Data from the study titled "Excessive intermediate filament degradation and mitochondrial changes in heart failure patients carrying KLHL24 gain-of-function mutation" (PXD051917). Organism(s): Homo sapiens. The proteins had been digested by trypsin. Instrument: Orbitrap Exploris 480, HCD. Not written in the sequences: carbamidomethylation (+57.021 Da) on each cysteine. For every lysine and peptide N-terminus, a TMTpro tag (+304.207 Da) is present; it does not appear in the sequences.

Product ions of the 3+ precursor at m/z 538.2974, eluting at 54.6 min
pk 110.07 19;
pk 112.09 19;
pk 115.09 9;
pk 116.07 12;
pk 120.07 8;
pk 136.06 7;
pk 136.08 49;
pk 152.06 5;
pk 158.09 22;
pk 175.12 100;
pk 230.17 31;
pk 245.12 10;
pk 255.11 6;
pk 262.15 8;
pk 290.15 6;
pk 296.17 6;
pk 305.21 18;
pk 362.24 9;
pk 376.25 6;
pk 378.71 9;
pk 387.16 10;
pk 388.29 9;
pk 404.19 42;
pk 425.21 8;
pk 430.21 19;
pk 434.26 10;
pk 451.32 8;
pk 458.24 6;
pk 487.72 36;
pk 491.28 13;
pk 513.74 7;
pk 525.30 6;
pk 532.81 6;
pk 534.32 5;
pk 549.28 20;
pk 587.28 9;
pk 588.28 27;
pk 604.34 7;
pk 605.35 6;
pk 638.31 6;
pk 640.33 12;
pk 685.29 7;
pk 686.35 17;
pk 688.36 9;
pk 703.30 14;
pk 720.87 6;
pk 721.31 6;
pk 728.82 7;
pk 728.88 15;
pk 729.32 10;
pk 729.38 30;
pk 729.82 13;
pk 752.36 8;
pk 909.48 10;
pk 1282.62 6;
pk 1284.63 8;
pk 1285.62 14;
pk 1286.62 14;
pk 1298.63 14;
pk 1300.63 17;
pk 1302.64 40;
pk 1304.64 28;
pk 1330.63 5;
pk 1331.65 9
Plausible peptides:
  EDIKDNDR, firm, 99%
Modified residues: only the fixed ones; Calculated monoisotopic mass: 1611.8713 Da; Precursor mass error: -0.6 ppm; Intensity explained: 28%; Backbone bonds with an ion: 5 of 7; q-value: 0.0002
Peak annotations:
pk 110.07 19 "unassigned";
pk 112.09 19 "Imm-R-17";
pk 115.09 9 "unassigned";
pk 116.07 12 "unassigned";
pk 120.07 8 "unassigned";
pk 136.06 7 "unassigned";
pk 136.08 49 "unassigned";
pk 152.06 5 "unassigned";
pk 158.09 22 "y_1-17";
pk 175.12 100 "y_1";
pk 230.17 31 "unassigned";
pk 245.12 10 "unassigned";
pk 255.11 6 "unassigned";
pk 262.15 8 "unassigned";
pk 290.15 6 "y_2";
pk 296.17 6 "unassigned";
pk 305.21 18 "whole tag";
pk 362.24 9 "unassigned";
pk 376.25 6 "unassigned";
pk 378.71 9 "unassigned";
pk 387.16 10 "y_3-17";
pk 388.29 9 "unassigned";
pk 404.19 42 "y_3";
pk 425.21 8 "unassigned";
pk 430.21 19 "unassigned";
pk 434.26 10 "b_1";
pk 451.32 8 "unassigned";
pk 458.24 6 "unassigned";
pk 487.72 36 "unassigned";
pk 491.28 13 "unassigned";
pk 513.74 7 "unassigned";
pk 525.30 6 "unassigned";
pk 532.81 6 "y_6^2";
pk 534.32 5 "unassigned";
pk 549.28 20 "b_2";
pk 587.28 9 "unassigned";
pk 588.28 27 "unassigned";
pk 604.34 7 "unassigned";
pk 605.35 6 "b_5^2";
pk 638.31 6 "unassigned";
pk 640.33 12 "unassigned";
pk 685.29 7 "unassigned";
pk 686.35 17 "unassigned";
pk 688.36 9 "unassigned";
pk 703.30 14 "unassigned";
pk 720.87 6 "unassigned";
pk 721.31 6 "unassigned";
pk 728.82 7 "unassigned";
pk 728.88 15 "unassigned";
pk 729.32 10 "unassigned";
pk 729.38 30 "unassigned";
pk 729.82 13 "unassigned";
pk 752.36 8 "unassigned";
pk 909.48 10 "unassigned";
pk 1282.62 6 "unassigned";
pk 1284.63 8 "unassigned";
pk 1285.62 14 "unassigned";
pk 1286.62 14 "unassigned";
pk 1298.63 14 "unassigned";
pk 1300.63 17 "unassigned";
pk 1302.64 40 "unassigned";
pk 1304.64 28 "unassigned";
pk 1330.63 5 "unassigned";
pk 1331.65 9 "unassigned"
Probable second peptide in the scan: GYDDRDYYSR (3+, m/z 538.59): 262.15 y_2 | 425.21 y_3 | 525.30 b_2 | 588.28 y_4 | 640.33 b_3 | 703.30 y_5